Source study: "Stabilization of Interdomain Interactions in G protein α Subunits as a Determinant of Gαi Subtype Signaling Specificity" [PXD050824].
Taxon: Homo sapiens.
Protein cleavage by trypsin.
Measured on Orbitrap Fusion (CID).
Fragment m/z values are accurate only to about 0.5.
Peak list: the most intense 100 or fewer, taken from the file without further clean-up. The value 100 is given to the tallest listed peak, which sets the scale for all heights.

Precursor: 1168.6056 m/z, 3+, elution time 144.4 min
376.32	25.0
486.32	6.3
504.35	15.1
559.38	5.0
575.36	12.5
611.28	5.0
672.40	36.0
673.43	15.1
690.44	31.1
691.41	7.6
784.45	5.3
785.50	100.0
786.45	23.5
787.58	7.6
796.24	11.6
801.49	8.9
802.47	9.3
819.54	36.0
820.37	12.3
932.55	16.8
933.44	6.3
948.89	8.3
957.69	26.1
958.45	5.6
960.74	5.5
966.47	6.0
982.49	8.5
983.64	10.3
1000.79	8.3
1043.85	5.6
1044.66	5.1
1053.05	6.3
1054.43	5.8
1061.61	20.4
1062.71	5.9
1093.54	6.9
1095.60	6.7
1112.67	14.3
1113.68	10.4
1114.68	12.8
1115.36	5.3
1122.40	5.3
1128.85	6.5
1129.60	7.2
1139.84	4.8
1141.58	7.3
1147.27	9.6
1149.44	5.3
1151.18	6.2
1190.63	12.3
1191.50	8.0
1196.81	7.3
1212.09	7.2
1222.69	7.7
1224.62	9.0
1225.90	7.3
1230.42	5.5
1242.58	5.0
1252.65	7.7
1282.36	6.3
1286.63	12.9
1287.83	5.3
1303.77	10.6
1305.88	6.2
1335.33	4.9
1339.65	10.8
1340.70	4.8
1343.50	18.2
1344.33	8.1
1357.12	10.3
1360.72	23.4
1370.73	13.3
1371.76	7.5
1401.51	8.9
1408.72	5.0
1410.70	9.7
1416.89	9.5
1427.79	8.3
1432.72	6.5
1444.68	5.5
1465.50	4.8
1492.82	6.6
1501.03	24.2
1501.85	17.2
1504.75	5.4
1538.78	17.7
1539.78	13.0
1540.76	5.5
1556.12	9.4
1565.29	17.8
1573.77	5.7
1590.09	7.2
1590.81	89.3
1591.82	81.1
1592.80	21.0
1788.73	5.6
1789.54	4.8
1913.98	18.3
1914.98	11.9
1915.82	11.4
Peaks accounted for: b5 at 785.50, y12 or b12 at 1590.81, y5 at 819.54, b4 at 672.40, y4 at 690.44, y15^2+ or b15^2+ at 957.69, y1 at 376.32, b25^2+ at 1501.03, b5 iso1 at 786.45, y7 at 1061.61, b15 or y15 at 1913.98, b22^2+ at 1343.50, y6 at 932.55, y2 at 504.35, b8 at 1112.67, b10 at 1370.73, b21^2+ or y9-17 at 1286.63, y3 at 575.36, y8 at 1190.63, y5 iso1 at 820.37, y9 at 1303.77, b8 iso1 at 1113.68, b7 at 983.64, b11-17 at 1410.70, y23^2+ at 1416.89, y5-17 at 802.47, b9-17 at 1224.62, y5-18 at 801.49, b11 at 1427.79, y8 iso1 at 1191.50, y4 iso1 at 691.41, b10 iso1 at 1371.76, y19^2+ at 1196.81, b8-17 at 1095.60, y10 at 1432.72, y2-18 at 486.32, y6 iso1 at 933.44, b7-17 at 966.47, y7 iso1 at 1062.71, b3 at 559.38
Candidates, best first:
#1 [TMT6plex]-NTNILPTEEEGYPLLSAEIEEIEDAQK[TMT6plex] [almost certain, 99%]
PTMs: a TMT 6/10/11-plex tag on the N-terminus and a TMT 6/10/11-plex tag on K27 | Elemental formula: C148[13C]8H249N33[15N]2O55 | Calculated mass: 3502.7972 Da | Mass error: -0.6 ppm | Explained intensity: 56% | Bond coverage: 17 of 26 | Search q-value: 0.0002 | Protein match: Multiple PDZ domain protein (MPDZ, O75970) | Species: Homo sapiens | Precursor neutral mass: 3502.795 Da